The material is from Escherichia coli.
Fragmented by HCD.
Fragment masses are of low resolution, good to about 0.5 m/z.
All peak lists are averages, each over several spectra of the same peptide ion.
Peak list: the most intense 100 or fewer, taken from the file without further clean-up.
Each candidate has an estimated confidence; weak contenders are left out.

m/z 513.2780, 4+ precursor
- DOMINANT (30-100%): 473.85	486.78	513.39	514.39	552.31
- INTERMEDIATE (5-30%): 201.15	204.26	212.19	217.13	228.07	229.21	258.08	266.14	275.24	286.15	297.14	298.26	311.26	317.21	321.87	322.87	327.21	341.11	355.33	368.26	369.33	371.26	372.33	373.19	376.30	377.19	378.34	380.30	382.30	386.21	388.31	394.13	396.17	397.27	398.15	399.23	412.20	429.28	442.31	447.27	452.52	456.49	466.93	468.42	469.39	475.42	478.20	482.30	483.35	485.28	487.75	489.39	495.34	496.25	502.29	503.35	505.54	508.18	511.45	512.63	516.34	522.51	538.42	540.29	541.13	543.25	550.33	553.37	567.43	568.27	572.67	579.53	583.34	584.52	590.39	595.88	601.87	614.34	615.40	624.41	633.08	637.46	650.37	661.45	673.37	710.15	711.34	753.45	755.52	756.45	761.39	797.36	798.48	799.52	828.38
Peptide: LNSAVFPGGQGGPLMHVIAGK
Assignment confidence: secure, 99%
Theoretical neutral mass: 2049.0830 Da; Share of listed intensity explained: 19%; Cleavages seen: 11 of 20; Source protein: Serine hydroxymethyltransferase (glyA, P0A825); Residues: 252-272
Identified fragments:
ion	m/z
y(2)+	204.26
y(3)+	275.24
y(4)+	388.31
y(6)+	624.41
y(7)+	755.52
y(13)++	633.08
y(14)++	661.45
y(15)++	710.15
y(15)+++	473.85
y(18)+++	579.53
b(4)+	386.21
b(5)+	485.28
b(4)-H2O+	368.26
b(6)-H2O+	614.34
y(7)+ iso1	756.45